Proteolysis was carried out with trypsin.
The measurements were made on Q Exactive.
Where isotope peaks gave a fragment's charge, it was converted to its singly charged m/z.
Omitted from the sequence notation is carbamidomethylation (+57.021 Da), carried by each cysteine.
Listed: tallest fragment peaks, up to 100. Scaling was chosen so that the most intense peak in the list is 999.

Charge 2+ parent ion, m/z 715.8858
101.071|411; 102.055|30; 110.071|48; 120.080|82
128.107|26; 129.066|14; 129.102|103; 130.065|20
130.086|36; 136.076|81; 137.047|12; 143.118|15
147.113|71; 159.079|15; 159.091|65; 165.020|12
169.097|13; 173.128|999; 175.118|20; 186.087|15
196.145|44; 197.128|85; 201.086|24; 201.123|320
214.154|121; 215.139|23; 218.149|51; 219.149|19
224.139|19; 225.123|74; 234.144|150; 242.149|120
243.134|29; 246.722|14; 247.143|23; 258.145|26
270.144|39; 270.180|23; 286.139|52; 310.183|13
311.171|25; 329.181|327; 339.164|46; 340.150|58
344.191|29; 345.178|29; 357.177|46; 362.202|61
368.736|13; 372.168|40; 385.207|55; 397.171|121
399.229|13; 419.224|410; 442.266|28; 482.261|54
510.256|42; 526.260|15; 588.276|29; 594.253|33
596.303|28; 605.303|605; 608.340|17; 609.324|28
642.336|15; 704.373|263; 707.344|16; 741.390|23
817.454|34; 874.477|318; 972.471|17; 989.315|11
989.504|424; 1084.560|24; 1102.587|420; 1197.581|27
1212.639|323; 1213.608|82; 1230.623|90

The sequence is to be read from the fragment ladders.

The precursor's neutral mass is 1429.757 Da, given m/z 715.8858 and charge 2+.

With water plus a proton (19.018) as the starting point, the y ladder from the C-terminus reads:
y1 147.113: +128.095 = K
y2 234.144: +87.031 = S
y3 362.202: +128.058 = Q
y4 419.224: +57.022 = G
y5 605.303: +186.079 = W
y6 704.373: +99.070 = V
y7 817.454: +113.081 = L/I
y8 874.477: +57.023 = G
y9 989.504: +115.027 = D
y10 1102.587: +113.083 = L/I
What is left from the last y ion to MH+: 328.18 = residues left unassigned

Stepping through the b ions from the N-terminus, beginning from a proton (1.007):
b2 201.123: +200.116 = a gap that may be L/I + S, or T + V (this step gives no order)
b3 329.181: +128.058 = Q
b4 442.266: +113.085 = L/I

That gives <gap 200.116>QLDGLVWGQSK; these steps do not settle the rest. L is written for L/I.

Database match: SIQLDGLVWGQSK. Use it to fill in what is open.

SI accounts for the 200.116 gap (calc. 200.116).
The peptide's calculated mass is 1429.757 Da.

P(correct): 0.99
What each peak is: Imm-Q 101.071, y1-18 129.102, y1-17 130.086, y1 147.113, Imm-W 159.091, a2 173.128, int GQ 186.087, b2 201.123, int IQ-28 214.154, y2 234.144, int IQ 242.149, int GLV 270.180, int LDG 286.139, b3-18 311.171, b3 329.181, y3-18 344.191, y3-17 345.178, int QLD 357.177, y3 362.202, int WGQ 372.168, int DGLV 385.207, y4 419.224, b4 442.266, y5-17 588.276, b6-18 596.303, y5 605.303, y6 704.373, y7 817.454, y8 874.477, y9-17 972.471, y9 989.504, y10 1102.587, y11-18 1212.639